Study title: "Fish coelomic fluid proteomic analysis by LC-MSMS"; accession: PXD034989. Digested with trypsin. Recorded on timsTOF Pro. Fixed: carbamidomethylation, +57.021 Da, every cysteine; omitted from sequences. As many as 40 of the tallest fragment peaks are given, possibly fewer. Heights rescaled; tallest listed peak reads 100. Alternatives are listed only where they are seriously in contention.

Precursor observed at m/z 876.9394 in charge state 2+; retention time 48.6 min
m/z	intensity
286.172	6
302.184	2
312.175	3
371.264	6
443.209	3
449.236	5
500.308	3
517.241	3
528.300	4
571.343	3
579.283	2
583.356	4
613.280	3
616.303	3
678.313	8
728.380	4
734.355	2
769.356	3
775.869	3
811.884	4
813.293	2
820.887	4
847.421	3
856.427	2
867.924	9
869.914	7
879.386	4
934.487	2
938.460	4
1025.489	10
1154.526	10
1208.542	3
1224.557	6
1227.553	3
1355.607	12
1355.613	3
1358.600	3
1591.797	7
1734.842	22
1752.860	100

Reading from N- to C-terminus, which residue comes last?
Arginine, i.e. R.

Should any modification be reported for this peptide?
Modifications to report: none.

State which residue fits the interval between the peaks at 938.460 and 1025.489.
It works out to 87.029, which fits serine (S) (residue mass 87.032).

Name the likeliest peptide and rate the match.
IATLEAESFINDHHR
Confidence: 99%

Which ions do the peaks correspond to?
312.175	y2
449.236	y3
678.313	y5
938.460	y7
1025.489	y8
1154.526	y9
613.280	y10²⁺
734.355	y12²⁺
286.172	b3
528.300	b5
728.380	b7
1208.542	y10-NH3
775.869	y13-H2O²⁺
811.884	y14-NH3²⁺
500.308	a5
867.924	p-H2O²⁺
1752.860	p
443.209	int LEAE

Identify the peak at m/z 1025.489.
The ion y8 gives the peak at m/z 1025.489; it corresponds to the last 8 residues (SFINDHHR), charge 1+.

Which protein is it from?
Antihemorrhagic factor cHLP-B-like (ahsg1, A0A8C2HXW1, Cyprinus carpio), residues 41 to 55; number of other genes with the same peptide: 4.

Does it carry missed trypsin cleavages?
There are none.

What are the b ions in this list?
b3, b5 and b7.